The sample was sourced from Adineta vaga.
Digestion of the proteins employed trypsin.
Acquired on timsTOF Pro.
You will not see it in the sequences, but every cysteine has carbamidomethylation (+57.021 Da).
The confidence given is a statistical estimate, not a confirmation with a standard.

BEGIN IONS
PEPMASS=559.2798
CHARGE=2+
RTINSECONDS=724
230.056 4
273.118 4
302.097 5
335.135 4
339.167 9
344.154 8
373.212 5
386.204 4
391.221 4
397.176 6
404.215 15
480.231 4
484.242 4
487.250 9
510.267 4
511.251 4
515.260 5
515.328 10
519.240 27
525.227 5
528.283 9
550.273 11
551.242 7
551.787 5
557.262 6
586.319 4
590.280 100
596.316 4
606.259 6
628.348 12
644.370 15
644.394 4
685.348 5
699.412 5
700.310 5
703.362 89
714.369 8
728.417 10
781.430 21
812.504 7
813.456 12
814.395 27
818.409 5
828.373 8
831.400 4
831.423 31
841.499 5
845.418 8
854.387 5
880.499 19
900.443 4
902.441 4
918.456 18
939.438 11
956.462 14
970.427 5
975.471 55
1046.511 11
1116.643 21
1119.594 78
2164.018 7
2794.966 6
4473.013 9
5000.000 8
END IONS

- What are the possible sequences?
  AAGSQLADDAAK
Estimated probability: 99%

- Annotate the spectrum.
  404.215 y4 | 519.240 y5 | 590.280 y6 | 703.362 y7 | 831.423 y8 | 918.456 y9 | 975.471 y10 | 1046.511 y11 | 528.283 b6 | 386.204 y4-H2O | 685.348 y7-H2O | 814.395 y8-NH3 | 900.443 y9-H2O | 510.267 b6-H2O | 511.251 b6-NH3 | 550.273 parent-H2O 2+ | 273.118 internal-GSQ | 302.097 internal-ADD | 344.154 internal-AGSQ